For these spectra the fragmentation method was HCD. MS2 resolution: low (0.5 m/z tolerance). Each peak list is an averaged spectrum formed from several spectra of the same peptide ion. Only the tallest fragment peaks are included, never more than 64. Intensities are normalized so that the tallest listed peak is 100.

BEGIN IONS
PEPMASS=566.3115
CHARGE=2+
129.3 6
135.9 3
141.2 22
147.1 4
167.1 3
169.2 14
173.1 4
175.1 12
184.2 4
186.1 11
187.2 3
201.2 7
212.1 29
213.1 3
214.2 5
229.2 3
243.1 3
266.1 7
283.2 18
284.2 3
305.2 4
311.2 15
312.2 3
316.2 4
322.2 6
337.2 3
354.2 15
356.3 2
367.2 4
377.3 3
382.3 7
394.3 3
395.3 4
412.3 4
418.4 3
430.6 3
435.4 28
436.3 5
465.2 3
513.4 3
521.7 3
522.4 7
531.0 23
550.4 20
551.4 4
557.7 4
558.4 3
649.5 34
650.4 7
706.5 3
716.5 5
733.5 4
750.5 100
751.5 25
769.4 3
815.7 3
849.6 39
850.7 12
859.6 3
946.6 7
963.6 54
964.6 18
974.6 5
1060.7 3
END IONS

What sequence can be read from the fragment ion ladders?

With a charge of 2+, the precursor at m/z 566.3115 amounts to 1130.608 Da as a neutral molecule.

y ions read from the C-terminal end; the starting point is water plus a proton (19.018):
y1 175.1: +156.1 = R
y2 322.2: +147.1 = F
y3 435.4: +113.2 = L/I
y4 550.4: +115.0 = D
y5 649.5: +99.1 = V
y6 750.5: +101.0 = T
y7 849.6: +99.1 = V
y8 963.6: +114.0 = N
y9 1060.7: +97.1 = P
MH+ - last y ion: 70.9 = A

b series from the N-terminal end, starting value H+ (1.007):
b2 169.2: +168.2 = a gap that could be A + P
b3 283.2: +114.0 = N
b4 382.3: +99.1 = V

Sequence matched: APNVTVDIFR (theoretical mass 1130.608 Da). The masses do not tell L from I, so that choice is not read from the ladders.

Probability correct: 99%
Peaks accounted for:
750.5,y6
963.6,y8
849.6,y7
649.5,y5
435.4,y3
751.5,y6 13C
531.0,y9^2
141.2,a2
550.4,y4
964.6,y8 13C
283.2,b3
354.2,a4
169.2,b2
175.1,y1
850.7,y7 13C
650.4,y5 13C
266.1,b3-NH3
946.6,y8-NH3
382.3,b4
322.2,y2
436.3,y3 13C
305.2,y2-NH3
551.4,y4 13C
733.5,y6-NH3
1060.7,y9